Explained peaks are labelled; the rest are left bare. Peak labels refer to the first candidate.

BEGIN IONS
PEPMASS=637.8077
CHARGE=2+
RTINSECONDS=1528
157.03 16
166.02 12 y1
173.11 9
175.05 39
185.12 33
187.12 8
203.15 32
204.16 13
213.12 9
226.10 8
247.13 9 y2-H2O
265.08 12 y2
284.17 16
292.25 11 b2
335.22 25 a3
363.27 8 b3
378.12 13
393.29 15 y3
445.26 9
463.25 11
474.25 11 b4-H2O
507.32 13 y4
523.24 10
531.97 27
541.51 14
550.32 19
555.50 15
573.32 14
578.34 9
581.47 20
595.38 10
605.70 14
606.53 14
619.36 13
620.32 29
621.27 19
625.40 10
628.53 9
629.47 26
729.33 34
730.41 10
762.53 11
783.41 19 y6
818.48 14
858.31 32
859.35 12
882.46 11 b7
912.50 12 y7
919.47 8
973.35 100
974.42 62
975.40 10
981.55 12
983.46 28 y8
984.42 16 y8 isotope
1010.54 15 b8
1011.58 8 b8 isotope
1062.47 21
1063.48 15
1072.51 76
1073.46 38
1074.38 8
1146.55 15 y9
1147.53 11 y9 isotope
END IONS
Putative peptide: KYAEFENKVM[+15.9949] (high)
Formula: C57H87N13O18S | Calculated mass: 1273.6013 Da | Precursor mass error: -0.3 ppm | Cleavages seen: 8 of 9 | Residues whose order the peaks leave open: F5-E6

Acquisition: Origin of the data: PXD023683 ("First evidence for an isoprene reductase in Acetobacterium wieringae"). Conditions of this sample: organism: enrichment culture (Acetobacterium wieringae and Comamonas sp.); material: cells; medium: H2/bicarbonate minimal medium; treatment: no isoprene; time: 10 days. Peptides were generated by digestion with trypsin. The spectra come from Orbitrap Fusion Lumos, and fragmentation was by HCD. The fragment scans are low resolution (about ±0.5 m/z).